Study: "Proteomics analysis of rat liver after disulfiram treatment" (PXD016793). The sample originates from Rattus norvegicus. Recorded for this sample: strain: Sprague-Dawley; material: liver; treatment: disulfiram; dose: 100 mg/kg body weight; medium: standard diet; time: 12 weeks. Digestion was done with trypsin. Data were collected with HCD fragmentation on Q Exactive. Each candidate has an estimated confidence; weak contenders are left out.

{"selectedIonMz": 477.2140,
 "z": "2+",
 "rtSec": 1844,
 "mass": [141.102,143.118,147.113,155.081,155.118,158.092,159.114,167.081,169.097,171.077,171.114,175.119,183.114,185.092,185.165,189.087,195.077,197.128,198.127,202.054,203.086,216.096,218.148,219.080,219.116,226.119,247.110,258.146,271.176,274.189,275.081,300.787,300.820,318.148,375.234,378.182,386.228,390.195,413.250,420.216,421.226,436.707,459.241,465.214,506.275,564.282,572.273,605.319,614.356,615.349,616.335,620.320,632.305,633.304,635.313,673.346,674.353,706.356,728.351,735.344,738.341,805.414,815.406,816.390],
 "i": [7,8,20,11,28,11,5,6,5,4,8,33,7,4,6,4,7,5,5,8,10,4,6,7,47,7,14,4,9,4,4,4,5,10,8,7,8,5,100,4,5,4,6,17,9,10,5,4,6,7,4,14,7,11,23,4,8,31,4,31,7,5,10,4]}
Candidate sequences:
  AM(ox)DNMTVR (99%)
Modifications: oxidation on M2
Monoisotopic mass: 952.4106 Da
Precursor error: +2.9 ppm
Matched intensity: 19%
Protein: Adrenodoxin, mitochondrial (Fdx1, P24483)
Position in protein: 163-170
Precursor neutral mass: 952.413 Da
Peak annotations: 155.081 = b2-CH4SO, 158.092 = y1-NH3, 175.119 = y1, 219.080 = b2, 274.189 = y2, 375.234 = y3, 506.275 = y4, 620.320 = y5, 735.344 = y6